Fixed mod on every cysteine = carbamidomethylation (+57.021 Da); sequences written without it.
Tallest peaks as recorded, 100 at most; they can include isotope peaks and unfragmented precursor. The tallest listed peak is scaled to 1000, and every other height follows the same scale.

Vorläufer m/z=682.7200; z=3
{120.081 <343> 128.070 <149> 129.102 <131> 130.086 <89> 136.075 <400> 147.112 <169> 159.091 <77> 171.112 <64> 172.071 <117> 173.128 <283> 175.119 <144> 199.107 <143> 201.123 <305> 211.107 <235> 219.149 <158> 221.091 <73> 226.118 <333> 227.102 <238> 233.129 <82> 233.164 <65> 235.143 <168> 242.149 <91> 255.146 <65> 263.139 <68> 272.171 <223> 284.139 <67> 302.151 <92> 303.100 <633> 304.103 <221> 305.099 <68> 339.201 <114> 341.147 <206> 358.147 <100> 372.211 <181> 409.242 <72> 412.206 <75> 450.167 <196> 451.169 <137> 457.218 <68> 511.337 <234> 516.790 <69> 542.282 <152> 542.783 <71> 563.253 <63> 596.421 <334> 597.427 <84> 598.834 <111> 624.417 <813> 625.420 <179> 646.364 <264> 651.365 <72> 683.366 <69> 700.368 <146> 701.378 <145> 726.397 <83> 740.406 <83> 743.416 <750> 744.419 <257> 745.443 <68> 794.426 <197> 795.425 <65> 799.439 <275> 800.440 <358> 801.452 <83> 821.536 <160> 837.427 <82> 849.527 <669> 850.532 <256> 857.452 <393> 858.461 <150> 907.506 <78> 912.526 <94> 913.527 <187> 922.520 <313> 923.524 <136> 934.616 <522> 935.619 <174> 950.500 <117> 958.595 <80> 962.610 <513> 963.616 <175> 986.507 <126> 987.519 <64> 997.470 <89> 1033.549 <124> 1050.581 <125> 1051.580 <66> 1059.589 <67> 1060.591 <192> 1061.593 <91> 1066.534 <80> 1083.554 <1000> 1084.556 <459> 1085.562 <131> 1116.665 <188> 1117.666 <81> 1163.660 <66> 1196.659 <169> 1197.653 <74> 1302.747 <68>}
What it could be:
1. RLIQIPQLPENPPNFLR with an M+1 precursor (confidence 90%)
Mods: none
Calculated mass: 2044.1582 Da
Cleavages seen: 9 of 16
Measured neutral mass: 2045.138 Da (M+1 peak)
Fragment annotation: y1+ (175.119); y5+ (646.364); y6+ (743.416); y6++ (372.211); y7+ (857.452); y8+ (986.507); y9+ (1083.554); y9++ (542.282); b4+ (511.337); b5+ (624.417); b7+ (849.527); b8+ (962.610); b11+ (1302.747); y6-NH3+ (726.397); y9-NH3+ (1066.534); a5+ (596.421); a7+ (821.536); a8+ (934.616); int. QIP (339.201); int. PEN (341.147); immonium F (120.081); y9++ 13C (542.783); a5+ 13C (597.427); b5+ 13C (625.420); y6+ 13C (744.419); b7+ 13C (850.532); y7+ 13C (858.461); a8+ 13C (935.619); b8+ 13C (963.616); y9+ 13C (1084.556); y9+ 13C2 (1085.562)

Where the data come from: Taxon: Homo sapiens. Sample conditions: run type: fraction series; strain: HEK293; material: cells; dose: 1 mg peptide; fraction: 06. Protein cleavage by trypsin. The spectra were recorded with HCD fragmentation.